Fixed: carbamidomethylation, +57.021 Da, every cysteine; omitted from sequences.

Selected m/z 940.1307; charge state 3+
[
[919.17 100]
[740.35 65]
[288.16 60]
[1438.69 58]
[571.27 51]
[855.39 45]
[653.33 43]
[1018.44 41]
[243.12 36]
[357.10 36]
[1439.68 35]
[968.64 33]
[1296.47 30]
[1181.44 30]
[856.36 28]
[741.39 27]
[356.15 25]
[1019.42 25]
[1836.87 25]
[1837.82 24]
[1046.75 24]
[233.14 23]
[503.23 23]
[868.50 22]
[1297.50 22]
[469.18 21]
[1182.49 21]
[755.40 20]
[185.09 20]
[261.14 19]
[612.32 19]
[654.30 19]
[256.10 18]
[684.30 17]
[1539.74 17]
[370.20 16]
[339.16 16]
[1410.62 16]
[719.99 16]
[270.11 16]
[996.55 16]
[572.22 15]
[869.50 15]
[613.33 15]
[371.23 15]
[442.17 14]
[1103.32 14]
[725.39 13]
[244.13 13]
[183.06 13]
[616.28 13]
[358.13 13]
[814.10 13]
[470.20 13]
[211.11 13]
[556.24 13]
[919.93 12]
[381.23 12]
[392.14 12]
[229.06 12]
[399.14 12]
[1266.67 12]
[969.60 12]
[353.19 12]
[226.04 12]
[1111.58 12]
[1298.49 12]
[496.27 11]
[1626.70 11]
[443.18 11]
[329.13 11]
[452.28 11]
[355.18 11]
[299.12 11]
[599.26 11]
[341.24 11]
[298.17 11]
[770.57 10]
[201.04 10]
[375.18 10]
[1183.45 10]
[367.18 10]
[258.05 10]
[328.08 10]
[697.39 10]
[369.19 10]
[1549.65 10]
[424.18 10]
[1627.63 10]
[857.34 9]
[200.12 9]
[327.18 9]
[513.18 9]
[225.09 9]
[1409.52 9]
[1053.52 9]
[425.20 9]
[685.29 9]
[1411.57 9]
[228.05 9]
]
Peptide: VEQIAAIAQELNELDYYDSPSVNAR(+10)
Assignment confidence: 0.99
Mods: a heavy SILAC label on R25 | Calculated mass: 2817.3696 Da | Protein match: Alpha-actinin-1 (ACTN1, P12814) | Observed mass: 2817.370 Da | Order not fixed by the main ion series: V1-E2, I4-A6, A8-E10, L11-E13
Fragment annotation:
y1 185.09
y2 256.10
y3 370.20
y4 469.18
y5 556.24
y6 653.33
y6++ 327.18
y7 740.35
y8 855.39
y9 1018.44
y10 1181.44
y11 1296.47
y12 1409.52
b2 229.06
b3 357.10
b6 612.32
b7 725.39
b10 1053.52
y3-NH3 353.19
b2-H2O 211.11
b3-H2O 339.16
a2 201.04
a3 329.13
a7 697.39
b4-H2O or y4-NH3 452.28
y6 M+1 654.30
y7 M+1 741.39
y8 M+1 856.36
y9 M+1 1019.42
y10 M+1 1182.49
y11 M+1 1297.50

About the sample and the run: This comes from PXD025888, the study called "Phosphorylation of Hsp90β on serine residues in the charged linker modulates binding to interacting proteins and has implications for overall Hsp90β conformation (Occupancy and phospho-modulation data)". Species of origin: Homo sapiens. Instrument: Orbitrap Fusion. The fragment scans are low resolution (about ±0.5 m/z).